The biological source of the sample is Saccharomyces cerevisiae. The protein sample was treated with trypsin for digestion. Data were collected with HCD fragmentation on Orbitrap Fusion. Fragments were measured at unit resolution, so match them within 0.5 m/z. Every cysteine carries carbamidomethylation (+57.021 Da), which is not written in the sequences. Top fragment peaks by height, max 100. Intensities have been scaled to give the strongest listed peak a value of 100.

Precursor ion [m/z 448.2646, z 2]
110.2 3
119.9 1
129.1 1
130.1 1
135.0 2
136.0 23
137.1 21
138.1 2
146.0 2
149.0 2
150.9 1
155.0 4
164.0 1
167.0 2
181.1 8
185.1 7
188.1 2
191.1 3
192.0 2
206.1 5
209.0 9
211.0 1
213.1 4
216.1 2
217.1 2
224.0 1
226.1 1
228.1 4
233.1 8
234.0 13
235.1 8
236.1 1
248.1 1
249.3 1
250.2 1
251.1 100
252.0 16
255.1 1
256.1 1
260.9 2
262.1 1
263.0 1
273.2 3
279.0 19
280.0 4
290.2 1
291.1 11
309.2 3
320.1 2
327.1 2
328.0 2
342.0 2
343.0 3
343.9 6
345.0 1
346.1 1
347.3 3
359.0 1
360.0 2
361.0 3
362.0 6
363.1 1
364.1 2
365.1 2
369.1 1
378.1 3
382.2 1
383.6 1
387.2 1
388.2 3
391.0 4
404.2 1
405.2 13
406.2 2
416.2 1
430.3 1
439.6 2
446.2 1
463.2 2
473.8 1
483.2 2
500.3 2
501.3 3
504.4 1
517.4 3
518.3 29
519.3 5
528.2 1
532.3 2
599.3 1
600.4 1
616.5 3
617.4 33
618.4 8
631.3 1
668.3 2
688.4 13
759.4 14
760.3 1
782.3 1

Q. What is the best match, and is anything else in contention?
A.
#1 DYVLNK[Label:13C(6)15N(2)]K[Label:13C(6)15N(2)] (confidence 0.99)

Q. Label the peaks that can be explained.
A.
  136.0 imm Y
  155.0 y1
  251.1 a2
  273.2 y2-H2O
  279.0 b2
  291.1 y2
  309.2 y5^2
  378.1 b3
  388.2 y3-NH3
  405.2 y3
  406.2 y3 isotope
  501.3 y4-NH3
  518.3 y4
  519.3 y4 isotope
  617.4 y5
  618.4 y5 isotope

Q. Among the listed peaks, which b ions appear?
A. b2 and b3.

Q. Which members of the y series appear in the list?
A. y1, y2, y3, y4 and y5.

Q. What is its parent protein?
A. Fructose-bisphosphate aldolase (FBA1, P14540), residues 302 to 308.

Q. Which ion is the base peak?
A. It is a2 at m/z 251.1: the first 2 residues (DY), charge 1+, minus CO.